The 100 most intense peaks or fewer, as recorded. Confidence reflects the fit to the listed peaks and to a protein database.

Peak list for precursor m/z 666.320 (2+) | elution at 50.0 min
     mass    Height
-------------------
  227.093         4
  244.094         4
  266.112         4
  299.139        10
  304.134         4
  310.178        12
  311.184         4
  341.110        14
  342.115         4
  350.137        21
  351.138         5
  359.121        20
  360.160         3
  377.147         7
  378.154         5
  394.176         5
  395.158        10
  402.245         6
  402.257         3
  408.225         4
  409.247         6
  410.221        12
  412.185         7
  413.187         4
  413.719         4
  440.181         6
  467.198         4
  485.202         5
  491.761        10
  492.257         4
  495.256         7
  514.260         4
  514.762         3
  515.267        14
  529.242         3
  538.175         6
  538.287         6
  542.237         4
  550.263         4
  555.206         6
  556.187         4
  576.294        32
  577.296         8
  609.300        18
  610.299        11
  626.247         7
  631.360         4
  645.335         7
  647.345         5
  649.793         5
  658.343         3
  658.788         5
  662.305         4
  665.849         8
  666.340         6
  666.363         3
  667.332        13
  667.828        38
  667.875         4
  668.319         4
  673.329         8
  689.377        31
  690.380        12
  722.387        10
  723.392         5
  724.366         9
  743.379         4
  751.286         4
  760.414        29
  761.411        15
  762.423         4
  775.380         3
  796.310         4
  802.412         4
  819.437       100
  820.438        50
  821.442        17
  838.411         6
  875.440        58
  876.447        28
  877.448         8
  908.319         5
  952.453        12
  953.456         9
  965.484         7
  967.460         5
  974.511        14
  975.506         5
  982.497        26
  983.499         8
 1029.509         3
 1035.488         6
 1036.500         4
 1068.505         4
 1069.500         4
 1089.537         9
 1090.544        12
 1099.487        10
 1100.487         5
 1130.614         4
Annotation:
- y3 +NFK, 408.23
- y4 +S, 495.26
- y5 +N, 609.30
- y6 +I, 722.39
- y7 +P, 819.44
- y7^2, 410.22
- y8 +Y, 982.50
- y8^2, 491.76
- b3 +ADY, 350.14
- y7-NH3, 802.41
- y8-NH3, 965.48
- int PINSNF, 673.33
- b3 isotope, 351.14
- y5 isotope, 610.30
- y6 isotope, 723.39
- y7 isotope, 820.44
- y7 2nd isotope, 821.44
- y8 isotope, 983.50
Best candidate: ADYYPINSNFK
Confidence: 99%
Lower-ranked matches: n/a
Chemical formula: C62H86N14O19
Share of listed intensity explained: 32%
Backbone bonds with an ion: 6 of 10
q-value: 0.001
Organism: Homo sapiens
Neutral mass: 1330.625 Da
Order taken from the database: A1-Y3, N9-K11

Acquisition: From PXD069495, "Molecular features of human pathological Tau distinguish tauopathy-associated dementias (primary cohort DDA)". Taxonomy: Homo sapiens. Experimental condition: material: cerebral cortex; clinical group: Alzheimer disease; extract: sarkosyl-insoluble fraction. Proteolytic enzyme: trypsin. Tandem mass spectra were obtained on timsTOF Pro.